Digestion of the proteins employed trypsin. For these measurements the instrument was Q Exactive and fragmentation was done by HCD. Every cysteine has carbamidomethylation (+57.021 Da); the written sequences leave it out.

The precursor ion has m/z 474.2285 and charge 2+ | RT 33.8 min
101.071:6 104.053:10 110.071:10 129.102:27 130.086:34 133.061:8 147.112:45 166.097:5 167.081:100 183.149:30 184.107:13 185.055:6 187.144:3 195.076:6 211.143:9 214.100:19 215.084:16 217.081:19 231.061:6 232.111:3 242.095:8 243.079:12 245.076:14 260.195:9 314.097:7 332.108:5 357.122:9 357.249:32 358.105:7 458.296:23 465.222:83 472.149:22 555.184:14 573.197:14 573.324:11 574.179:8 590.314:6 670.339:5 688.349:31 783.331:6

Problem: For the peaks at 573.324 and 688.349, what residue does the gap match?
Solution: With a residue mass of 115.027, aspartate (D) matches the gap of 115.025.

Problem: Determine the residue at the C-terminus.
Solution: Lysine, i.e. K.

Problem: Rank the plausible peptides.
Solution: QMDDTPIK [firm, 99%]

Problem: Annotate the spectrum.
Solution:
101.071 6 a1
104.053 10 imm(M)
110.071 10 n/a
129.102 27 y1-H2O
130.086 34 y1-NH3
133.061 8 n/a
147.112 45 y1
166.097 5 n/a
167.081 100 n/a
183.149 30 PI-CO internal
184.107 13 n/a
185.055 6 n/a
187.144 3 n/a
195.076 6 n/a
211.143 9 PI internal
214.100 19 n/a
215.084 16 n/a
217.081 19 DT internal
231.061 6 DD internal
232.111 3 a2
242.095 8 b2-H2O
243.079 12 b2-NH3
245.076 14 n/a
260.195 9 y2
314.097 7 DDT-H2O internal
332.108 5 DDT internal
357.122 9 b3-H2O
357.249 32 y3
358.105 7 b3-NH3
458.296 23 y4
465.222 83 precursor-H2O²⁺
472.149 22 b4-H2O
555.184 14 n/a
573.197 14 b5-H2O
573.324 11 y5
574.179 8 b5-NH3
590.314 6 n/a
670.339 5 y6-H2O
688.349 31 y6
783.331 6 b7-H2O

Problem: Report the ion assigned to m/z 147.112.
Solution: mz=147.112; ion=y1; description=the last residue (K), charge 1+

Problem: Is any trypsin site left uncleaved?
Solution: No missed sites.